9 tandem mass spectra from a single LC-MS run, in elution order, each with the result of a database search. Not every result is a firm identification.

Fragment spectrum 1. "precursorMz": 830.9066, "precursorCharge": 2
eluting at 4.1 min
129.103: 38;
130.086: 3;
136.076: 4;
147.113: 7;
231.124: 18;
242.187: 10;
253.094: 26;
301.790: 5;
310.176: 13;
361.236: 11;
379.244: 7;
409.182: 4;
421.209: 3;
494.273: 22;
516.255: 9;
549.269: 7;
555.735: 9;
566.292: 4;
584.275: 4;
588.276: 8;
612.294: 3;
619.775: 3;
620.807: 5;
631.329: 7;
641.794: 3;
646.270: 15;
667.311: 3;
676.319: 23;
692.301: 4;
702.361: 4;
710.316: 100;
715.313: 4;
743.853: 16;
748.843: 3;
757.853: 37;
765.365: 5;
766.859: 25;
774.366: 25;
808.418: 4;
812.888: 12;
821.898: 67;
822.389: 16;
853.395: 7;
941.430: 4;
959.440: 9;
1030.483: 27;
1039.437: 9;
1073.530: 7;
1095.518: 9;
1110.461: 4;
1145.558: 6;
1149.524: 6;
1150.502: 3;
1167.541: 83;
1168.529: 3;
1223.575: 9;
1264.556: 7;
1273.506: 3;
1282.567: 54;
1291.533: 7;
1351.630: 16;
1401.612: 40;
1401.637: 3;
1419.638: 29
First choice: IKHDHAELEQQYK + a sodium ion in place of a proton (+21.982 Da) (site open)
P(correct): 90%
Source protein: Hemerythrin-like domain-containing protein (SMACR_07679, A0A8S8ZVJ3)
Measured neutral mass: 1659.799 Da
Peaks accounted for: 710.32 = y11^2, 1167.54 = y9, 821.90 = parent-18^2, 1282.57 = y10, 1401.61 = y11-18, 129.10 = y1-18, 757.85 = b12^2, 1419.64 = y11, 1030.48 = y8, 253.09 = internal HD, 774.37 = y12^2, 676.32 = b11^2, 494.27 = b4, 822.39 = parent-17^2, 1351.63 = b11, 310.18 = y2, 361.24 = b3-18, 242.19 = b2, 959.44 = y7, 1095.52 = b9, 1223.58 = b10, 147.11 = y1, 631.33 = b5, 853.40 = b7, 379.24 = b3, 549.27 = y4-17, 1264.56 = y10-18, 1149.52 = y9-18, 765.37 = y12-18^2, 808.42 = y6, 136.08 = imm Y, 566.29 = y4, 941.43 = y7-18, 702.36 = b6, 584.28 = y9^2, 612.29 = b10^2, 130.09 = y1-17, 748.84 = b12-18^2, 667.31 = b11-18^2, 1150.50 = y9-17, 641.79 = y10^2, 421.21 = y3-17

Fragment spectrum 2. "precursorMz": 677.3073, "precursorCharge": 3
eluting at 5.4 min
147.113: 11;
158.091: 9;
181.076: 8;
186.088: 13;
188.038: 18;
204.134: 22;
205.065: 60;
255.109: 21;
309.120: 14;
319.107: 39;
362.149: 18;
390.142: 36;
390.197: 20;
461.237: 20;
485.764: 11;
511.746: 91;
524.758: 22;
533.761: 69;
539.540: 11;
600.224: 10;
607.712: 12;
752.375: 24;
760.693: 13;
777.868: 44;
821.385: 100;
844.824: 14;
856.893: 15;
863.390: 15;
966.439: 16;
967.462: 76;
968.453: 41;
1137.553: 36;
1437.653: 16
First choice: GM(+15.99)NASGGSSQGLSQGPHAGQ(+0.98)GK
P(correct): 90%
Precursor error: +4.0 ppm
Source protein: Uncharacterized protein (SMACR_01240, A0A8S8ZG55)
Measured neutral mass: 2028.900 Da
Peaks accounted for: 967.46 = y10, 205.07 = b2, 319.11 = b3, 390.14 = b4, 1137.55 = y12, 752.38 = y8, 204.13 = y2, 255.11 = b3-64, 390.20 = y4, 461.24 = y5, 362.15 = a4, 863.39 = y9-17, 147.11 = y1

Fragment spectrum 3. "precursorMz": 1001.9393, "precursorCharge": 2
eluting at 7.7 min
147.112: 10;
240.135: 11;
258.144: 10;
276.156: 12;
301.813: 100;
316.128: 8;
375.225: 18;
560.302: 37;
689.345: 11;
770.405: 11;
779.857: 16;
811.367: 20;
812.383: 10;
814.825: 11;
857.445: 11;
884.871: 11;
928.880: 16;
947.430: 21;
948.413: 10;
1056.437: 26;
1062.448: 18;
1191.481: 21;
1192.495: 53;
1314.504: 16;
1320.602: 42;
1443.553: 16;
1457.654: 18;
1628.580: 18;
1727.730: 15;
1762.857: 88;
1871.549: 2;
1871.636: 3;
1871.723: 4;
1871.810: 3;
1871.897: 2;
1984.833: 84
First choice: WEETHKEDEEEGQVEK picked at isotope +1
P(correct): 99%
Source protein: Uncharacterized protein (SMACR_09191, A0A8S8ZWD1)
Measured neutral mass: 2001.864 Da (M+1 peak)
Peaks accounted for: 560.30 = y5, 1191.48 = y10, 947.43 = y8, 811.37 = b6, 1062.45 = y9, 375.23 = y3, 276.16 = y2, 689.35 = y6, 258.14 = y2-18, 147.11 = y1, 316.13 = b2

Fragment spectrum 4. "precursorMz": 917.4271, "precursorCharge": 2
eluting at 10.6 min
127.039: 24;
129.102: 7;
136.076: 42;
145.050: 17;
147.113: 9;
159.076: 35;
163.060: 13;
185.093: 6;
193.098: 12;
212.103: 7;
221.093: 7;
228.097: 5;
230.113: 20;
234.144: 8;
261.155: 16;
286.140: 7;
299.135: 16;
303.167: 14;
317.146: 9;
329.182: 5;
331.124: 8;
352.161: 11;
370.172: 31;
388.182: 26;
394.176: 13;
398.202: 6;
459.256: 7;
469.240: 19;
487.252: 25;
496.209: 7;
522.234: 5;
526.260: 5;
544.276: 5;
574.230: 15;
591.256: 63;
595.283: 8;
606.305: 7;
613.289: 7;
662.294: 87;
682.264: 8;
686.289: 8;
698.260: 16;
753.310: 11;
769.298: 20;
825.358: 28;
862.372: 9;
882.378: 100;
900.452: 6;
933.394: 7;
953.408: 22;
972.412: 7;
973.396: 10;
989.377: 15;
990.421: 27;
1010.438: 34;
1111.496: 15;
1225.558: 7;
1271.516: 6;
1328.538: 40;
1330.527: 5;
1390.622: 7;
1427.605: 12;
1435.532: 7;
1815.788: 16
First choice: TDNLTNM(+15.99)QGHVSTEAAK picked at isotope +1
P(correct): 25%
Measured neutral mass: 1832.840 Da (M+1 peak)
Peaks accounted for: 973.40 = b9-18, 147.11 = y1, 331.12 = b3, 606.31 = y6, 129.10 = y1-18

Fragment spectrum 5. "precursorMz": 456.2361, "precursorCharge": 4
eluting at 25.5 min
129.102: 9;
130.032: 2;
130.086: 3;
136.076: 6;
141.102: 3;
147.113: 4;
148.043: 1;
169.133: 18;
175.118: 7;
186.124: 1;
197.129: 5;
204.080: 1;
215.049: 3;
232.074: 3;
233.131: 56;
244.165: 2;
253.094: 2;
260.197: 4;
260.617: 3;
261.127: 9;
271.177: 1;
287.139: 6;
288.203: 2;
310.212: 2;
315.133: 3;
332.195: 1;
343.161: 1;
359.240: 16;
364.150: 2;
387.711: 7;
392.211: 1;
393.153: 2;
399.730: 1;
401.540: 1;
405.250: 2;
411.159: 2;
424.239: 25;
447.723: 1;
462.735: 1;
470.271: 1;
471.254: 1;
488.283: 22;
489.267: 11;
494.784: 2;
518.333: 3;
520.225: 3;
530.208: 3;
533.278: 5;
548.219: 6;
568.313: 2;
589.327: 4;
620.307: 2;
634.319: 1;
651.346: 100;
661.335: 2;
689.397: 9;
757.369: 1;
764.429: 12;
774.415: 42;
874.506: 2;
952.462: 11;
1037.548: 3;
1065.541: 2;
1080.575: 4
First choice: HDASHPPPLIHMPSSAK
P(correct): 90%
Precursor error: +8.8 ppm
Source protein: Glc8 protein (SMACR_07952, A0A8S8ZSQ0)
Measured neutral mass: 1820.915 Da
Peaks accounted for: 489.27 = y5, 952.46 = b9, 129.10 = y1-18, 548.22 = b5, 533.28 = b10^2, 147.11 = y1, 589.33 = y11^2, 1080.58 = y10, 530.21 = b5-18, 520.23 = a5, 130.09 = y1-17, 1037.55 = a10, 393.15 = b4-18, 1065.54 = b10, 253.09 = b2, 620.31 = y6, 411.16 = b4, 471.25 = y13^3, 757.37 = y7, 392.21 = y4, 401.54 = b11^3

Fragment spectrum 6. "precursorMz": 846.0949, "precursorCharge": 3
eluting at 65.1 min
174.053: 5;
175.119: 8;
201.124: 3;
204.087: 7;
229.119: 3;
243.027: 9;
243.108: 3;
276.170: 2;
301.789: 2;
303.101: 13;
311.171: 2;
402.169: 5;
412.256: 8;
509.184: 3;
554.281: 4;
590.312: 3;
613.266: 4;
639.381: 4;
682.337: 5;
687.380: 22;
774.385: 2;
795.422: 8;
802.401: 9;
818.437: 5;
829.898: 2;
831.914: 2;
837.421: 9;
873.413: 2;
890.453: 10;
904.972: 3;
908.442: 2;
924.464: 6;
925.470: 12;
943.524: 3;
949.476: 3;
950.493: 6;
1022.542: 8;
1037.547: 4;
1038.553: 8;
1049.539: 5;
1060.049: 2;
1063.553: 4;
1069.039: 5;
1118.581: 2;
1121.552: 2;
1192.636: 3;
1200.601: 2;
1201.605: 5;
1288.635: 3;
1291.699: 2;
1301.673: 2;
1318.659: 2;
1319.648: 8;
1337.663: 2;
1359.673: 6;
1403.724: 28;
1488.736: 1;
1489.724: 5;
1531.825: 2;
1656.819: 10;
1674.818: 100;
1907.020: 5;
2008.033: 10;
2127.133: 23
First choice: KLQTEFAMVEASYLELQNQHR picked at isotope +1
P(correct): 90%
Source protein: EDE1 protein (SMACR_08160, A0A8S8ZCT8)
Measured neutral mass: 2535.263 Da (M+1 peak)
Peaks accounted for: 925.47 = y7 isotope, 1038.55 = y8 isotope, 175.12 = y1, 795.42 = y6, 924.46 = y7, 1201.61 = y9 isotope, 682.34 = y5, 818.44 = b7, 1037.55 = y8, 554.28 = y4, 949.48 = b8, 1200.60 = y9

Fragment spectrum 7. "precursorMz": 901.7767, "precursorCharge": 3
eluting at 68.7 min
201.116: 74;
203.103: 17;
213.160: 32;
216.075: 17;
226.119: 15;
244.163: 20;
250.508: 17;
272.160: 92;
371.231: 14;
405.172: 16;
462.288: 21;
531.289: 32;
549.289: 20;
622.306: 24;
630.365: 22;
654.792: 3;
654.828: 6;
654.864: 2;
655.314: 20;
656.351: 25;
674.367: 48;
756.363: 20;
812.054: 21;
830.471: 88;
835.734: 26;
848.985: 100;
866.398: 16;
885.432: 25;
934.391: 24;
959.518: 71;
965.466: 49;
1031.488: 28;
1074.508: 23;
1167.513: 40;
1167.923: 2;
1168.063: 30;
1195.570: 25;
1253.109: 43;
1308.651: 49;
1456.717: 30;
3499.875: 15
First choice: SIAVC(+57.02)LMHAYTFPDHESLVGEVAR picked at isotope +1
P(correct): 90%
Source protein: 5-oxoprolinase (SMACR_03136, A0A8S8ZXX1)
Measured neutral mass: 2702.308 Da (M+1 peak)
Peaks accounted for: 272.16 = b3, 830.47 = y8, 959.52 = y9, 1308.65 = y12, 965.47 = b9-18, 531.29 = y5, 630.37 = y6, 244.16 = a3, 371.23 = b4, 654.83 = y12^2

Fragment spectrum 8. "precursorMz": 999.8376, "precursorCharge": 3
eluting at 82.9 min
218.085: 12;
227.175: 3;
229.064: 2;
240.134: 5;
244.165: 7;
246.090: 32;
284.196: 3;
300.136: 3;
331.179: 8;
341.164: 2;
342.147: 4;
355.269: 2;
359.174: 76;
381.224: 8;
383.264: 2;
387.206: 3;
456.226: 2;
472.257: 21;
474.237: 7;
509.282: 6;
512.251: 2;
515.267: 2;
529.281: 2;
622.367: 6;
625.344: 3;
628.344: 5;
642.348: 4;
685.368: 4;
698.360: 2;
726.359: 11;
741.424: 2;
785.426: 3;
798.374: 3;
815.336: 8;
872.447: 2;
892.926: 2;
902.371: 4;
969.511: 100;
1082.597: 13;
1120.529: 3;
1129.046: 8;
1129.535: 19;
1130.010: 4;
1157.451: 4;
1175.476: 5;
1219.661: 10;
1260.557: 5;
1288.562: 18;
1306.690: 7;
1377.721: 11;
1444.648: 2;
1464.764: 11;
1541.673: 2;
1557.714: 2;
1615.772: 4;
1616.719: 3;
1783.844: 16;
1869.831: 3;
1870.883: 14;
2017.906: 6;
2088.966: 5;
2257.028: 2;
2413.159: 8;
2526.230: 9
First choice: NMLIIGVPAAFSPAC(+47.98)SASHIPSYIQHPK
P(correct): 90%
Precursor error: +0.7 ppm
Source protein: Thioredoxin domain-containing protein (SMACR_05911, A0A8S9A200)
Measured neutral mass: 2996.491 Da
Peaks accounted for: 969.51 = y8, 359.17 = b3, 246.09 = b2, 472.26 = b4, 1783.84 = y16, 1870.88 = y17, 1082.60 = y9, 726.36 = internal PSYIQH, 1377.72 = y12, 1464.76 = y13, 1219.66 = y10, 2526.23 = y24, 2413.16 = y23, 1129.05 = y21^2, 381.22 = y3, 331.18 = a3, 474.24 = internal PAAFS, 244.17 = y2, 1306.69 = y11, 622.37 = y5, 2017.91 = y18, 509.28 = y4, 2088.97 = y19, 240.13 = internal PAA, 342.15 = b3-17, 1615.77 = y14, 785.43 = y6, 227.18 = internal LI, 625.34 = b6-17, 284.20 = internal IIG, 1120.53 = y21-17^2, 741.42 = b7, 341.16 = b3-18, 872.45 = y7, 229.06 = b2-17, 2257.03 = y21, 383.26 = internal IIGV

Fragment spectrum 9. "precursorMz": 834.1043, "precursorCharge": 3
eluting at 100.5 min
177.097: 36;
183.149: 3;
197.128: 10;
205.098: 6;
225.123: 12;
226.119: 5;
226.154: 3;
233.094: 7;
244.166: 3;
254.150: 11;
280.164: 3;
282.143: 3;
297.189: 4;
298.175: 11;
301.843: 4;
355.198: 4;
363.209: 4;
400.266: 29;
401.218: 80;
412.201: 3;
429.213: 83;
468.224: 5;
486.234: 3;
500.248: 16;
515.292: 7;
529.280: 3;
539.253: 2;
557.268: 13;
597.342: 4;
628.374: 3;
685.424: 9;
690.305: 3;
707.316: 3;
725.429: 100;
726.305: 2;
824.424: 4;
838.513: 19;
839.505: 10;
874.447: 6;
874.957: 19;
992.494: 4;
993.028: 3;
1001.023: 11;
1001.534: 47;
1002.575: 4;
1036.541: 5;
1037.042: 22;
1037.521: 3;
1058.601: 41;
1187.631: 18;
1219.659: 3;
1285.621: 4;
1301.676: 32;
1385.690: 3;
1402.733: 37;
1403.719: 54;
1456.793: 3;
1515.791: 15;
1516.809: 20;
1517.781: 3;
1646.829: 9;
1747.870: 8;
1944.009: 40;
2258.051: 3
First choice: (-18.01)-ELGFAGPVTMITNEGYLPIDRPK
P(correct): 75%
Measured neutral mass: 2499.291 Da
Peaks accounted for: 725.43 = y6, 429.21 = b4, 401.22 = a4, 1058.60 = y9, 1944.01 = y17, 1402.73 = y12, 1301.68 = y11, 400.27 = y3, 838.51 = y7, 1187.63 = y10, 500.25 = b5, 1515.79 = y13, 557.27 = b6, 225.12 = b2, 1001.02 = y18^2, 298.18 = internal PVT, 254.15 = a3, 197.13 = a2, 1646.83 = y14, 1747.87 = y15, 515.29 = y4, 233.09 = internal TM, 874.45 = y15^2, 205.10 = internal GF, 1036.54 = y19^2, 226.12 = internal AGP, 355.20 = internal GPVT, 992.49 = y18-17^2, 1385.69 = y12-17, 226.15 = y2-18, 628.37 = y5, 280.16 = internal PVT-18, 244.17 = y2, 282.14 = b3, 539.25 = b6-18

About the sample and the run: Material from Sordaria macrospora was analysed. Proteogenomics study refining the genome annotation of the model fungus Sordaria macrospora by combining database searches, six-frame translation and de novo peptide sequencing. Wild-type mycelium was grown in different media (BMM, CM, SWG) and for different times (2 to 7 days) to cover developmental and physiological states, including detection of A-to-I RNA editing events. Sample details: strain: R19027 (wild type); genotype: wild type; genome: PRJNA391581; material: mycelium; time: 7 days; medium: BMM liquid medium; method: trypsin digestion, pH 8. Proteolysis was carried out with trypsin.